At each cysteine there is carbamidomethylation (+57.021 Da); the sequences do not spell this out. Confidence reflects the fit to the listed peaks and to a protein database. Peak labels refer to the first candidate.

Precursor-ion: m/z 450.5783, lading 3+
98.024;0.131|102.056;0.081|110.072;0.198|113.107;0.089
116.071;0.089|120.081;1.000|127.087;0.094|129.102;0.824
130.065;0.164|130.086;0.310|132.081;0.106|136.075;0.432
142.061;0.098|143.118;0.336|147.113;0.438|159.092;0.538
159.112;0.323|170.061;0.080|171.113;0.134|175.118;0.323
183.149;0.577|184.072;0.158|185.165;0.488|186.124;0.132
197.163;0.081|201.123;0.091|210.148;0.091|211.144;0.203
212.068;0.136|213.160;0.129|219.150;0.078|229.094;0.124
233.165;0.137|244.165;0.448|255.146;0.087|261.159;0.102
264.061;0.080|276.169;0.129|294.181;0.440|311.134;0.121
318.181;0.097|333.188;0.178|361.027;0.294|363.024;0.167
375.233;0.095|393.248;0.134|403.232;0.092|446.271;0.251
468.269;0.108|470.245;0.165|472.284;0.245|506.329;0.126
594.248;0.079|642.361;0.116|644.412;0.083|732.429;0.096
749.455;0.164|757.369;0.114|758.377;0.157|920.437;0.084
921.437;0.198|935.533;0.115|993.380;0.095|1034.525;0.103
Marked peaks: y1 147.11; y2 294.18; y3 393.25; y4 506.33; y6 749.46; y6(2+) 375.23; y7 935.53; y7(2+) 468.27; b2 229.09; y1-H2O 129.10; y1-NH3 130.09; y2-H2O 276.17; y6-NH3 732.43; b2-NH3 212.07; b8-H2O(2+) 470.25; immonium F 120.08; immonium W 159.09
Potential peptides:
1. NNSVWDKLVFK (confidence 0.99)
Modified residues: none; Elemental formula: C63H96N16O17; Calculated monoisotopic mass: 1348.7139 Da; Cleavages seen: 7 of 10; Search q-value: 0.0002; Source protein: Long-chain-fatty-acid--CoA ligase (RRG08_008088, A0AAE0YCJ3); Location: 406-416; Taxon: Elysia crispata

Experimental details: This one is from Elysia crispata. Mucus extracted in Tris/urea/SDS buffer, reduced, alkylated, acetone-precipitated; SDS-PAGE, in-gel trypsin digestion; nanoLC (EASY-Spray C18, 120 min gradient) on Q Exactive Orbitrap MS/MS. Sample conditions: material: mucus; time: adult. Digestion protease: trypsin. Recorded with HCD fragmentation (instrument: Q Exactive).